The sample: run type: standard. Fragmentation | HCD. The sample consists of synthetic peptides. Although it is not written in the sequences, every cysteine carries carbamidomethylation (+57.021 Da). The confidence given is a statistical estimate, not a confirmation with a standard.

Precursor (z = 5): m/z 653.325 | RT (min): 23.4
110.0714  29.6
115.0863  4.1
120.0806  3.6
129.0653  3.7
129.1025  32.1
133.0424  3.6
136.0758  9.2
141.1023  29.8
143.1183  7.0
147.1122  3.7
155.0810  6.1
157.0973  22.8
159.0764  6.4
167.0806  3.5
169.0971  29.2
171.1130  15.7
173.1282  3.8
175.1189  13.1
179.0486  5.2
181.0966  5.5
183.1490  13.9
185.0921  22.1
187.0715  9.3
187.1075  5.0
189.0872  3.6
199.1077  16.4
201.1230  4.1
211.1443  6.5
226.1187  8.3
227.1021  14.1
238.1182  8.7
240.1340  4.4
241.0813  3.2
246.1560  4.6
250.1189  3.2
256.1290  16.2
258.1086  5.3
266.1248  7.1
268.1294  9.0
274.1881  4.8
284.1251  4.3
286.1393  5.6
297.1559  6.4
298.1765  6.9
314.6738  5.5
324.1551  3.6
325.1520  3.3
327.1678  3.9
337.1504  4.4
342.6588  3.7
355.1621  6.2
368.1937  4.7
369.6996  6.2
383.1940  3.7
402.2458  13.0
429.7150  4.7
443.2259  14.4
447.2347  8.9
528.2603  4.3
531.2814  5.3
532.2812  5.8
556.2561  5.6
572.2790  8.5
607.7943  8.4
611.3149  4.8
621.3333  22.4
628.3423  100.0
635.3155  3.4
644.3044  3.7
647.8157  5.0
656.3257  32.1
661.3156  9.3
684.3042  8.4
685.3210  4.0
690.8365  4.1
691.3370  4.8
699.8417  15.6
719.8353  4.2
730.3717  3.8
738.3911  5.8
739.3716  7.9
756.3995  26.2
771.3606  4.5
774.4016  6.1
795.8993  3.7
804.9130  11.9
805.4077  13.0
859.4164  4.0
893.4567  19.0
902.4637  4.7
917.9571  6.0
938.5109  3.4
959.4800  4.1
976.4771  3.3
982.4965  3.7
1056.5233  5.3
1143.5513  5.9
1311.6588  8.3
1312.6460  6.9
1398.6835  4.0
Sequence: APSPTSSAGEEGTKKPEPLSPASYHQPEGVAR (confidence 99%)
Calculated mass: 3261.5902 Da; Intensity explained: 77%
Fragment ions:
175.1189  y1
246.1560  y2
402.2458  y4
628.3423  y6
314.6738  y6 2+
756.3995  y7
893.4567  y8
447.2347  y8 2+
1056.5233  y9
1143.5513  y10
572.2790  y10 2+
607.7943  y11 2+
656.3257  y12 2+
1398.6835  y13
699.8417  y13 2+
804.9130  y15 2+
917.9571  y17 2+
169.0971  b2
256.1290  b3
976.4771  b20 2+
611.3149  y6-NH3
738.3911  y7-H2O
739.3716  y7-NH3
369.6996  y7-H2O 2+
647.8157  y12-NH3 2+
690.8365  y13-H2O 2+
795.8993  y15-H2O 2+
238.1182  b3-H2O
141.1023  a2
129.0653  internal-AG
129.1025  internal-GV-CO
143.1183  internal-VA-CO
157.0973  internal-GV
159.0764  internal-SA
167.0806  internal-PS-H2O
171.1130  internal-VA
173.1282  internal-LS-CO
181.0966  internal-PT-H2O
183.1490  internal-PL-CO
185.0921  internal-PS
187.0715  internal-GE
189.0872  internal-TS
199.1077  internal-PT
201.1230  internal-LS
211.1443  internal-PL
226.1187  internal-QP
227.1021  internal-PE
258.1086  internal-AGE
266.1248  internal-HQ
268.1294  internal-SPT-H2O
284.1251  internal-PEG
286.1393  internal-SPT
298.1765  internal-PLS
324.1551  internal-PEP
337.1504  internal-QPE-H2O
355.1621  internal-QPE
383.1940  internal-PSPT
110.0714  Imm-H
136.0758  Imm-Y
691.3370  y13-H2O 2+ iso1
805.4077  y15 2+ iso1